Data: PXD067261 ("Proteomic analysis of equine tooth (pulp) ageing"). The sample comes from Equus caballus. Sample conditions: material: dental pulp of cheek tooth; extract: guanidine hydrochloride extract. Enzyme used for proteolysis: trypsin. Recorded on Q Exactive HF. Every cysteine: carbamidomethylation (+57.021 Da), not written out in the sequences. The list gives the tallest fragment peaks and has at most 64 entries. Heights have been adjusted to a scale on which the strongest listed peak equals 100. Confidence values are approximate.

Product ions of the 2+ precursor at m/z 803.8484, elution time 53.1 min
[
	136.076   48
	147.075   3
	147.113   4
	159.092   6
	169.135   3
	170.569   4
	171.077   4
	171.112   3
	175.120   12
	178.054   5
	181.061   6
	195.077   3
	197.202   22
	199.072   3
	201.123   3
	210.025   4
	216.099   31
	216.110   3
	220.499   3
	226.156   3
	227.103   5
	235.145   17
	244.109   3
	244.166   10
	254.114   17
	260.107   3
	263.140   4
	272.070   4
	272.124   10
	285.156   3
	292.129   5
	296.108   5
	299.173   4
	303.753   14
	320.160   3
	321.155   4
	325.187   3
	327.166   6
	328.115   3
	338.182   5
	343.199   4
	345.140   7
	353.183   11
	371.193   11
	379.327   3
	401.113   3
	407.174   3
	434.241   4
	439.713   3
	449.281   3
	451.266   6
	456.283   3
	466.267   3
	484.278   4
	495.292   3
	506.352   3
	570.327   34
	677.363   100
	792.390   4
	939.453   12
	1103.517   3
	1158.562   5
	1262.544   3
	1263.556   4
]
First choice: SQECYFDPELYR, 0.99
Theoretical neutral mass: 1605.6770 Da; Error: +3.3 ppm; Share of listed intensity explained: 47%; Bond coverage: 8 of 11; Order not fixed by the main ion series: S1-Q2, C4-Y5, P8-E9
Assigned peaks: 136.08: immonium Y, 175.12: y1, 199.07: b2-NH3, 216.10: b2, 227.10: int PE, 321.16: y2-NH3, 328.12: b3-NH3, 338.18: y2, 345.14: b3, 434.24: y3-NH3, 451.27: y3, 677.36: y5, 792.39: y6, 939.45: y7, 1262.54: y9, 1263.56: y9 13C